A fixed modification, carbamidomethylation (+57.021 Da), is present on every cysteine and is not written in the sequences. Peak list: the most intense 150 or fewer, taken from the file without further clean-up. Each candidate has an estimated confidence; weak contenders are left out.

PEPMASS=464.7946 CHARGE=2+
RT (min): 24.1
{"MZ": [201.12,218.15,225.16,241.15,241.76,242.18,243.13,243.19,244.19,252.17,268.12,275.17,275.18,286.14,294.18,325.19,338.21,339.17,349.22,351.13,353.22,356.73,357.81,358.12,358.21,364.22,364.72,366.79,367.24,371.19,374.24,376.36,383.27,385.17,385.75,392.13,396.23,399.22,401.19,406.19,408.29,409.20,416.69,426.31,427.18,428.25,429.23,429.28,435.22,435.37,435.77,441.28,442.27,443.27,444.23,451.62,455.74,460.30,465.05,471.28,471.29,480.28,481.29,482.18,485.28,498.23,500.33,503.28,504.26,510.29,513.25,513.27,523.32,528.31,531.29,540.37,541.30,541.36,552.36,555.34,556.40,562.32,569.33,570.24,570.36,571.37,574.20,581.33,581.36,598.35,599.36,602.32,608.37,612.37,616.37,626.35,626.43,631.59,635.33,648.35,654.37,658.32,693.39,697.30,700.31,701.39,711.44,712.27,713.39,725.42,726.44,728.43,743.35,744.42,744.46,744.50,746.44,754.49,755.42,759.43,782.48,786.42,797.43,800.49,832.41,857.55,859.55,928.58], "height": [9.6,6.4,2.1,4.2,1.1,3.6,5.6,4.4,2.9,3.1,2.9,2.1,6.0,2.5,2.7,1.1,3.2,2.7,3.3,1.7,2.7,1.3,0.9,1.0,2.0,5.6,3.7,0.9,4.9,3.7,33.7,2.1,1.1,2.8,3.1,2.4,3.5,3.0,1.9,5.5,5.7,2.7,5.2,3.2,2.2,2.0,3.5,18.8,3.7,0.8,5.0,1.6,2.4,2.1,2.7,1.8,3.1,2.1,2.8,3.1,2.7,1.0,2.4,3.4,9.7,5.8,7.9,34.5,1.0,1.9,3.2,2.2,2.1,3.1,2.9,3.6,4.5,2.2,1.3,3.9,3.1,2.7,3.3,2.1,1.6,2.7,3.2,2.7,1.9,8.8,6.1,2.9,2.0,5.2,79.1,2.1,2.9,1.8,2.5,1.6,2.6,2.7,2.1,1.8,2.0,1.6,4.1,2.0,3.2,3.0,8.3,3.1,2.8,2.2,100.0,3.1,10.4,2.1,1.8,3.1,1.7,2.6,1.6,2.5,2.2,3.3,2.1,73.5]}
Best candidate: ALKLEVGAK
Probability: 0.99
PTMs: none; Molecular formula: C42H77N11O12; Explained intensity: 60%; Backbone bonds with an ion: 8 of 8; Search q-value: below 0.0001; From protein: dITP/XTP pyrophosphatase (CCNA_00145, A0A0H3C2V8); Neutral mass: 927.575 Da; Stretches of unproven order: none
Labelled peaks:
218.15 y2
275.17 y3
374.24 y4
503.28 y5
616.37 y6
744.46 y7
857.55 y8
429.28 y8(2+)
426.31 b4
555.34 b5
711.44 b7
782.48 b8
201.12 y2-NH3
485.28 y5-H2O
598.35 y6-H2O
726.44 y7-H2O
364.22 y7-NH3(2+)
408.29 b4-H2O
754.49 a8
928.58 precursor
243.13 internal LE
286.14 internal EVG
399.22 internal LEVG
364.72 y7-NH3(2+) 13C
599.36 y6-H2O 13C

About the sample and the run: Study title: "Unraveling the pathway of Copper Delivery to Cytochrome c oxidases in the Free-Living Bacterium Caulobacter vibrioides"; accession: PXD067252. The sample was obtained from Caulobacter vibrioides NA1000. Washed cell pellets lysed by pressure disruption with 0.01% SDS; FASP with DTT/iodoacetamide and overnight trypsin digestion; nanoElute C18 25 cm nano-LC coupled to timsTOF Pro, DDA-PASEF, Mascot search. Recorded for this sample: strain: NA1000; material: whole cells. The digesting enzyme was trypsin. These spectra were measured on timsTOF Pro.